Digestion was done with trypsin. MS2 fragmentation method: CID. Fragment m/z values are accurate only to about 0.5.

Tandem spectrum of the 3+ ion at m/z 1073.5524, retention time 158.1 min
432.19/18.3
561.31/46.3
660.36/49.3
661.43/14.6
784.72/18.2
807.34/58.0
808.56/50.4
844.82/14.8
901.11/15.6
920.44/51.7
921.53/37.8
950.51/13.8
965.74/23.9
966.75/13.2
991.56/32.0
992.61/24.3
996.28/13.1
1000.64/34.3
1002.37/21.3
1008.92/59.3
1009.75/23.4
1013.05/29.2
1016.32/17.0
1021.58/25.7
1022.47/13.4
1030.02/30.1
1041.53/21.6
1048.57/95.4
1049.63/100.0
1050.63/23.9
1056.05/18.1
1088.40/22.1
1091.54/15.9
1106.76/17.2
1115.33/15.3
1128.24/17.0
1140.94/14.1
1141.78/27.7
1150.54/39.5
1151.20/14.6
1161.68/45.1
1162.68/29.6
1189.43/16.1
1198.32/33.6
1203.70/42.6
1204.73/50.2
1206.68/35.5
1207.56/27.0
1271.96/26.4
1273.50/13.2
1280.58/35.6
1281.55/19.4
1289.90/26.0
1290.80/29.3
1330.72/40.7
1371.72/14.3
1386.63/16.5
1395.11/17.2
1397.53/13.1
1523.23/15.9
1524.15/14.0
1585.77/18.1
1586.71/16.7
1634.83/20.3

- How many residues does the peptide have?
  Residue count: 29.

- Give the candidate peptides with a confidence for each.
  - LTLGGKEQNFDPATITNEQLGALFVEEQR: 99%

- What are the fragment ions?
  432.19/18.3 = y3
561.31/46.3 = y4
660.36/49.3 = y5
661.43/14.6 = y5 M+1
784.72/18.2 = n/a
807.34/58.0 = y6
808.56/50.4 = n/a
844.82/14.8 = n/a
901.11/15.6 = b17²⁺
920.44/51.7 = y7
921.53/37.8 = y7 M+1
950.51/13.8 = n/a
965.74/23.9 = b18²⁺
966.75/13.2 = n/a
991.56/32.0 = y8
992.61/24.3 = y8 M+1
996.28/13.1 = n/a
1000.64/34.3 = n/a
1002.37/21.3 = y27³⁺
1008.92/59.3 = y18²⁺
1009.75/23.4 = n/a
1013.05/29.2 = n/a
1016.32/17.0 = n/a
1021.58/25.7 = n/a
1022.47/13.4 = n/a
1030.02/30.1 = n/a
1041.53/21.6 = n/a
1048.57/95.4 = y9
1049.63/100.0 = n/a
1050.63/23.9 = n/a
1056.05/18.1 = n/a
1088.40/22.1 = n/a
1091.54/15.9 = n/a
1106.76/17.2 = n/a
1115.33/15.3 = n/a
1128.24/17.0 = n/a
1140.94/14.1 = n/a
1141.78/27.7 = n/a
1150.54/39.5 = b22²⁺
1151.20/14.6 = n/a
1161.68/45.1 = y10
1162.68/29.6 = y10 M+1
1189.43/16.1 = n/a
1198.32/33.6 = n/a
1203.70/42.6 = b11
1204.73/50.2 = n/a
1206.68/35.5 = b23²⁺
1207.56/27.0 = n/a
1271.96/26.4 = n/a
1273.50/13.2 = n/a
1280.58/35.6 = b24²⁺
1281.55/19.4 = n/a
1289.90/26.0 = n/a
1290.80/29.3 = n/a
1330.72/40.7 = n/a
1371.72/14.3 = b13
1386.63/16.5 = n/a
1395.11/17.2 = n/a
1397.53/13.1 = n/a
1523.23/15.9 = b28²⁺
1524.15/14.0 = n/a
1585.77/18.1 = b15
1586.71/16.7 = b15 M+1
1634.83/20.3 = n/a

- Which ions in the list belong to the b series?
  b11, b13, b15, b17, b18, b22, b23, b24 and b28.

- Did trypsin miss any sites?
  Missed cleavages: 1; C-terminal to K6.

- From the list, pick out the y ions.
  y3, y4, y5, y6, y7, y8, y9, y10, y18 and y27.